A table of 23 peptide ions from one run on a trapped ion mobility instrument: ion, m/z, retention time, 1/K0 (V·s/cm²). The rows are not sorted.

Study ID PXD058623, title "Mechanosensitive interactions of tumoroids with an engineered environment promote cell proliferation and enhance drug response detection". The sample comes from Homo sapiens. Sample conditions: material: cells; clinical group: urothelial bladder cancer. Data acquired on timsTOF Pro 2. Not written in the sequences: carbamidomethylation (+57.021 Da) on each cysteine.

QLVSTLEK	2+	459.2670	15.5	0.802
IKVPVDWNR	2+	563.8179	22.5	0.837
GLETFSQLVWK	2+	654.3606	37.3	0.920
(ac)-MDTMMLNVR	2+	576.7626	37.8	0.882
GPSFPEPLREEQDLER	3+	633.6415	26.6	0.815
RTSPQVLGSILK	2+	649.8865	25.0	0.930
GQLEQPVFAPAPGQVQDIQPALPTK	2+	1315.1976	33.4	1.240
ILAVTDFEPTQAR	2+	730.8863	31.1	0.979
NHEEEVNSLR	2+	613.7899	8.4	0.879
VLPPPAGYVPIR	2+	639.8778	30.0	0.909
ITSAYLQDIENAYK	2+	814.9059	33.3	1.038
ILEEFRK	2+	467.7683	14.8	0.811
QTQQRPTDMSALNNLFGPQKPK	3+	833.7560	28.4	1.021
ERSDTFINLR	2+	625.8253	20.9	0.899
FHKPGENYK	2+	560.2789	6.4	0.838
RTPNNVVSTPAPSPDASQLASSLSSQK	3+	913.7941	25.8	0.996
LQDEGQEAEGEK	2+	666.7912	7.0	0.877
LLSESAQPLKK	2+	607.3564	12.0	0.916
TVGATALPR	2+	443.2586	13.8	0.764
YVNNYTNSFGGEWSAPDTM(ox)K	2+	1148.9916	28.8	1.191
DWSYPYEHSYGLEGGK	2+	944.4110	27.6	1.105
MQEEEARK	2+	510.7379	9.4	0.795
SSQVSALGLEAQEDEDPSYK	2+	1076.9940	25.0	1.152